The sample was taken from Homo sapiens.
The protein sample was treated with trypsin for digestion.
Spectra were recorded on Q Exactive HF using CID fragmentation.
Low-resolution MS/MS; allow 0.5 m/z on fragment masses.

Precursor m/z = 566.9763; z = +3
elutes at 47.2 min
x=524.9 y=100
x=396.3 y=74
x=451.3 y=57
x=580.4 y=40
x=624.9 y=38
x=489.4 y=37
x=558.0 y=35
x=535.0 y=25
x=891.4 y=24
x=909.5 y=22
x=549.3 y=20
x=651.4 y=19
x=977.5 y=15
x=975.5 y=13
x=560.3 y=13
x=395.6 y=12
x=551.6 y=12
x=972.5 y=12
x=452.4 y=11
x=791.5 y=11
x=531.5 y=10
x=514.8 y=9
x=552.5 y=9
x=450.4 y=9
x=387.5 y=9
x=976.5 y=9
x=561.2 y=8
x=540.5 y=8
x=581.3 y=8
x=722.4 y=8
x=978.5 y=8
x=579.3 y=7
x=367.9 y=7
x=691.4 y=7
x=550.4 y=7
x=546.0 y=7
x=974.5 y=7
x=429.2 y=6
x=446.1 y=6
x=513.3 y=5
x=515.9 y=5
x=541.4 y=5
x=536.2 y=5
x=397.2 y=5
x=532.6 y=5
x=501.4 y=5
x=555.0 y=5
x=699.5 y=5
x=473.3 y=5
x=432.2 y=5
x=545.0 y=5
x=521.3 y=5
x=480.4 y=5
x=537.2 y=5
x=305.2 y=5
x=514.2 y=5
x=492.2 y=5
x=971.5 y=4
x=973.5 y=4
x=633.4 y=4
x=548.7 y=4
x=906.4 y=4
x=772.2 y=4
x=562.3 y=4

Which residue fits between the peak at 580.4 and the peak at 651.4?
The distance between the peaks is 71.0, which fits the residue mass of alanine (A), 71.0.

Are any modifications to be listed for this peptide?
Yes, this peptide has a TMTpro tag on the N-terminus and a TMTpro tag on K10.

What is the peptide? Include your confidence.
(tmtpro)-EQESQAAAEK(tmtpro) 99%

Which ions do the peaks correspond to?
y1 451.3
y1 iso1 452.4
b6++ 489.4
b7++ 524.9
b8++ or y8-H2O++ 560.3
y2 580.4
y2 iso1 581.3
b9++ 624.9
y3 651.4
b3 691.4
y4 722.4
b5 906.4
b6 977.5
b6 iso1 978.5